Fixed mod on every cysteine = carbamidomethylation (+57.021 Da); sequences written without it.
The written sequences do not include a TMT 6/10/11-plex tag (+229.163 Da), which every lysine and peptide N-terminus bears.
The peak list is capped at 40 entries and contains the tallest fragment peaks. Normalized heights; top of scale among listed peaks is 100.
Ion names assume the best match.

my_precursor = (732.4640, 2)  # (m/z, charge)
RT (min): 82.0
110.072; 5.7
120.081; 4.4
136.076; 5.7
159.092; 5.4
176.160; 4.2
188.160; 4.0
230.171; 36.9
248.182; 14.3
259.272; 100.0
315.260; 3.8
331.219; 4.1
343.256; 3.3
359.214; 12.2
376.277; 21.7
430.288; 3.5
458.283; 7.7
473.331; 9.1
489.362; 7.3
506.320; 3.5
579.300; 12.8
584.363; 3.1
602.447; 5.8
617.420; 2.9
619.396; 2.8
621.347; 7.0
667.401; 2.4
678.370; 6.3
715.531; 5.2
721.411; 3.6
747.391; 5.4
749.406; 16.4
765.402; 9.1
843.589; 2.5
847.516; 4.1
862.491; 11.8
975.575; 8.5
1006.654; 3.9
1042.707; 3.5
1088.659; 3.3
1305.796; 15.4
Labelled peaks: 230.171 [whole tag]; 376.277 [y1]; 749.406 [b4]; 359.214 [b1]; 862.491 [b5]; 975.575 [b6]; 458.283 [b2]; 489.362 [y2]; 621.347 [b3]; 602.447 [y3]; 136.076 [imm. Y]; 715.531 [y4]; 331.219 [a1]; 1006.654 [y6]; 721.411 [a4]; 430.288 [a2]; 1088.659 [b7]; 843.589 [y5]
Potential peptides:
  EVYQLLLK - high, 99%
PTMs: only the fixed ones
Elemental formula: C64[13C]8H120N12[15N]2O17
Explained intensity: 43%
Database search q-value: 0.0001
Source protein: Inosose dehydratase (iolE, P42416)
Location: 251-258
Protein's organism: Bacillus subtilis

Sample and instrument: The sample was obtained from Bacillus subtilis PY79. Sample conditions: strain: PY79; material: mature spores; extract: high pH reversed-phase peptide fraction; fraction: 6. For digestion, trypsin was used. The mass spectrometer used for acquisition was Orbitrap Fusion.